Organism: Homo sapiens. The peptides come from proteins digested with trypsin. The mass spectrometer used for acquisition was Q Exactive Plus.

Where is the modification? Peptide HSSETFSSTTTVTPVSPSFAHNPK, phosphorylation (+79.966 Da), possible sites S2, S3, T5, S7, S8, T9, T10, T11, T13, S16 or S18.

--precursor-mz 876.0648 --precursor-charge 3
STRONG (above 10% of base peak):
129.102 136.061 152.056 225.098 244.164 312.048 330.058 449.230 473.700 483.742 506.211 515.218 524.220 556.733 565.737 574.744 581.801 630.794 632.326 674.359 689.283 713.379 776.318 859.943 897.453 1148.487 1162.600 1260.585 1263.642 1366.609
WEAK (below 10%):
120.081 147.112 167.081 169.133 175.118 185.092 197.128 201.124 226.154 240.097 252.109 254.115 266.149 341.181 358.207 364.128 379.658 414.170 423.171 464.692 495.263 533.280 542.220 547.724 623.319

S16 bears the modification, and the peptide is HSSETFSSTTTVTPVS[Phospho]PSFAHNPK. The fragment evidence, y8++ at 449.230 and y8 at 897.453, agrees with S16 but not with S18. Judged by y11++ at 630.794, y11 at 1260.585 and b13 at 1366.609, the fit is to S16 and not to T13. Localization to S16 is in line with y11++ at 630.794, y11 at 1260.585 and b13 at 1366.609; localization to T11 is not.

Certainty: confident
Fragment matches:
* 120.081 = F immonium
* 129.102 = y1-H2O
* 147.112 = y1
* 167.081 = int PS-H2O
* 169.133 = int PV-CO
* 185.092 = int PS
* 197.128 = int PV
* 201.124 = int TV
* 225.098 = b2
* 226.154 = y2-H2O
* 244.164 = y2
* 252.109 = int HN
* 341.181 = y3-NH3
* 358.207 = y3
* 364.128 = int PVS[Phospho]
* 379.658 = b7-H2O++
* 423.171 = b8-H2O++
* 449.230 = y8++
* 473.700 = b9-H2O++
* 483.742 = y9-H3PO4++
* 495.263 = y4
* 533.280 = y10-H3PO4++
* 542.220 = b5
* 574.744 = b11-H2O++
* 581.801 = y11-H3PO4++
* 630.794 = y11++
* 632.326 = y12-H3PO4++
* 689.283 = b6
* 713.379 = y6
* 776.318 = b7
* 897.453 = y8
* 1148.487 = b11-H2O
* 1162.600 = y11-H3PO4
* 1260.585 = y11
* 1263.642 = y12-H3PO4
* 1366.609 = b13